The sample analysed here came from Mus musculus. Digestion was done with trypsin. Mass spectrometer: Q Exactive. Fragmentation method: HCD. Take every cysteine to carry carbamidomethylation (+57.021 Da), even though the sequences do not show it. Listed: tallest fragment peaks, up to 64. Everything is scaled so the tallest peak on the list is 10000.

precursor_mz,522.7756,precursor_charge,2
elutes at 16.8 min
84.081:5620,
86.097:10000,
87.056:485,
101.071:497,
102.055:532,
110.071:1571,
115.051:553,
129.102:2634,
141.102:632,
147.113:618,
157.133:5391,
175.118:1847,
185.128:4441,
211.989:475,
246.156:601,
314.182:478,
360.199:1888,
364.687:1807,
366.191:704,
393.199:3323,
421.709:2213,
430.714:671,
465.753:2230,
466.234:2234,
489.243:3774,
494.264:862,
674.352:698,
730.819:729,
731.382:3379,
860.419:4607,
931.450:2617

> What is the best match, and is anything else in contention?
#1 LAEK(+114.04)ENAR | confident, 99%

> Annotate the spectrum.
175.118 y1 | 246.156 y2 | 360.199 y3 | 489.243 y4 | 731.382 y5 | 366.191 y5^2 | 860.419 y6 | 430.714 y6^2 | 931.450 y7 | 466.234 y7^2 | 185.128 b2 | 421.709 y6-H2O^2 | 157.133 a2 | 86.097 imm L/I | 87.056 imm N | 102.055 imm E

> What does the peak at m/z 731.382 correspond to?
m/z 731.382 is y5: the last 5 residues (KENAR), charge 1+.